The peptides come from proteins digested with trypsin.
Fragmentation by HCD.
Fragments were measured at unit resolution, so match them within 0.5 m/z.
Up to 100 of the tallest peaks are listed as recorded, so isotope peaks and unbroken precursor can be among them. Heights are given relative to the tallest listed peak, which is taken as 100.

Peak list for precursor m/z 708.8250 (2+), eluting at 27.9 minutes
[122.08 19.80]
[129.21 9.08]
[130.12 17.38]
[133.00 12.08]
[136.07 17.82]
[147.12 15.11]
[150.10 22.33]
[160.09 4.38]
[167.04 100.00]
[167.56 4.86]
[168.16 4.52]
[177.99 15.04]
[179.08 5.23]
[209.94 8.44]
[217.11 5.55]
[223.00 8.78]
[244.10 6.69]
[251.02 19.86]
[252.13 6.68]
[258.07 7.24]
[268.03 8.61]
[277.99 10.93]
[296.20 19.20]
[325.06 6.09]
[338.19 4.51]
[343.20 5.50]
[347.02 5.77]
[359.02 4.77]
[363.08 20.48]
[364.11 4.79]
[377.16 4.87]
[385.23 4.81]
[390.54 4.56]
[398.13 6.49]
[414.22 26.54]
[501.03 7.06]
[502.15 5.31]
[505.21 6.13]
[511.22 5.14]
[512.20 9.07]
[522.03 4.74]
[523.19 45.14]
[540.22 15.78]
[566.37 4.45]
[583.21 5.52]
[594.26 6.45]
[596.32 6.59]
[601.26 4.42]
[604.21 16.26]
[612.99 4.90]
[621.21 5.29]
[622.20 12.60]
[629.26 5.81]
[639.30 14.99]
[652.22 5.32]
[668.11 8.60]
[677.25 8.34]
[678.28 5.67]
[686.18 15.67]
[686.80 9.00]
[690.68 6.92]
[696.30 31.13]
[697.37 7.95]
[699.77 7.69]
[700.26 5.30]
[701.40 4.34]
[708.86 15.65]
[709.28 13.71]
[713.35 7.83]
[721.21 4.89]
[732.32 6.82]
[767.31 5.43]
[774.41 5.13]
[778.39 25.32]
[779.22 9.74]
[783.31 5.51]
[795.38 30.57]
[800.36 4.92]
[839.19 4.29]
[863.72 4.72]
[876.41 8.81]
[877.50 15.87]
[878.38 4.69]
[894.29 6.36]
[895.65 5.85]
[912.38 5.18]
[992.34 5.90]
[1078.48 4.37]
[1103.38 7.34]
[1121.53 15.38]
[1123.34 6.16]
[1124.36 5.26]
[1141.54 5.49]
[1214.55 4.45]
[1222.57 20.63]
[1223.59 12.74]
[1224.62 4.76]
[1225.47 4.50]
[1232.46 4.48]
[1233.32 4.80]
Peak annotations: y1-18 129.21; y1-17 130.12; y1 147.12; a1 167.04; y2-18 258.07; a2 268.03; b2-18 277.99; b2 296.20; y3 363.08; y3 13C 364.11; y4-18 505.21; a4 512.20; y4 523.19; b4 540.22; y5-18 604.21; b5-18 621.21; y5 622.20; b5 639.30; b6 696.30; b6 13C 697.37; y7 778.39; y7 13C 779.22; b7 795.38; b8-18 876.41; y8 877.50; y8 13C 878.38; y10 1121.53; b10 1141.54; y11 1222.57; y11 13C 1223.59
Hits:
1. H[+57.0215]TEDVGVVC[+57.0215]SEK (prob. 0.60)
2. [+57.0215]-HTEDVGVVC[+57.0215]SEK (prob. 0.30)
Positional isomers that this scan does not fully resolve.
Observed mass: 1415.635 Da